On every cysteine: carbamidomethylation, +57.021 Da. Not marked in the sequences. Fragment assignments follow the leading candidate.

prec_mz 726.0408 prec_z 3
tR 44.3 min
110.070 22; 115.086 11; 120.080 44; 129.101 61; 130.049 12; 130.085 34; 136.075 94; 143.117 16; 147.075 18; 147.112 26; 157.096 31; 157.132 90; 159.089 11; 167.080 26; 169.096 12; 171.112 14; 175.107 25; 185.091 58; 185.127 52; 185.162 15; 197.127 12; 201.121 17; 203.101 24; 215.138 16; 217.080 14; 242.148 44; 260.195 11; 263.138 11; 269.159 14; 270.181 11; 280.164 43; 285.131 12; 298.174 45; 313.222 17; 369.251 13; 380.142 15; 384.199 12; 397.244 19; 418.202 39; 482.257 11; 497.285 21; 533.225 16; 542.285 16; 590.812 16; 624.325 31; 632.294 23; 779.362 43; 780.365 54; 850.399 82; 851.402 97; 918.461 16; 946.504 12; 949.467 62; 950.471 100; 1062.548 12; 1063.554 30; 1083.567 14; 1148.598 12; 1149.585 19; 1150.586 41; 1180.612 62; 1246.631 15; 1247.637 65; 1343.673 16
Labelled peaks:
ion	m/z
immonium H	110.070
y1-H2O+	129.101
y1-NH3+	130.085
immonium Y	136.075
y1+	147.112
a2+	157.132
b2+	185.127
b3+	242.148
y2+	260.195
int(LGV)	270.181
int(YSE)	380.142
y9++	542.285
y10++	590.812
y15++	918.461
y8+	946.504
y9+	1083.567
y10+	1180.612
y11+	1343.673
Ranking: {"ALGVYSEIYPHDITVEELK": 0.99}
Modifications: none
Mass error: -4.3 ppm
Explained intensity: 32%
Precursor neutral mass: 2175.101 Da
Residues whose order the peaks leave open: A1-L2, Y5-I8, D12-E17
Probably mixed in: TTPSIVAFVDGGER/2 at m/z 724.87, with b2+ 203.101, y4+ 418.202, y5+ 533.225, y6+ 632.294, y7+ 779.362, y8+ 850.399, y9+ 949.467, y10+ 1062.548, y11+ 1149.585, y12+ 1246.631

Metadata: Recorded for this sample: organism: human gut metagenome; material: feces (ex vivo cultured gut microbiota). The sample was digested using trypsin. Mass spectrometer: Orbitrap Exploris 480. Fragmentation method: HCD.